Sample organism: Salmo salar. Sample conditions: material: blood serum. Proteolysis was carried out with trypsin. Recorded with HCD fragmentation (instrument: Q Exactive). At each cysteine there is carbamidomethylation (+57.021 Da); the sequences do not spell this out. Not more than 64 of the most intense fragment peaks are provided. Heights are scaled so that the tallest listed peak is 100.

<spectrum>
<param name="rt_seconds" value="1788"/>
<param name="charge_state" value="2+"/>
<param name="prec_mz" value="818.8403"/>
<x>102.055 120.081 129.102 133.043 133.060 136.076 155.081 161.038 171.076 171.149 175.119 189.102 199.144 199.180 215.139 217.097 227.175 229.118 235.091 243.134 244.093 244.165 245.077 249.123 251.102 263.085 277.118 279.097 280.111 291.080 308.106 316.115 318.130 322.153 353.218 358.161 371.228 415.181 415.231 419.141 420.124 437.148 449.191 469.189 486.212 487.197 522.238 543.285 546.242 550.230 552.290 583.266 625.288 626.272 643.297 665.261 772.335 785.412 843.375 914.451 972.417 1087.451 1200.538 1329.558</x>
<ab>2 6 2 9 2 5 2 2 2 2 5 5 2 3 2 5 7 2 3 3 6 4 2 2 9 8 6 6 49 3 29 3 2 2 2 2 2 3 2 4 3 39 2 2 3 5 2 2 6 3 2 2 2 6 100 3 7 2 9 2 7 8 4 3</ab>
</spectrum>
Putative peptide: CFELDEAEPPNCR
Confidence in the match: 0.99
Next best: nothing close
Share of listed intensity explained: 74% | Bond coverage: 10 of 12 | Residues the ladder does not order: C1-F2, N11-C12
Ion assignments: y1 +R (175.12), y3 +NC (449.19), y4 +P (546.24), y5 +P (643.30), y6 +E (772.34), y7 +A (843.38), y8 +E (972.42), y9 +D (1087.45), y10 +L (1200.54), y11 +E (1329.56), b2 +CF (308.11), b3 +E (437.15), b4 +L (550.23), b5 +D (665.26), y5-NH3 (626.27), b3-H2O (419.14), a1 (133.04), a2 (280.11), a4 (522.24), int. EL-CO (215.14), int. LD (229.12), int. EL (243.13), int. DE (245.08), int. FE-CO (249.12), int. FE (277.12), int. DEA (316.12), int. ELD (358.16), imm. E (102.06), imm. F (120.08)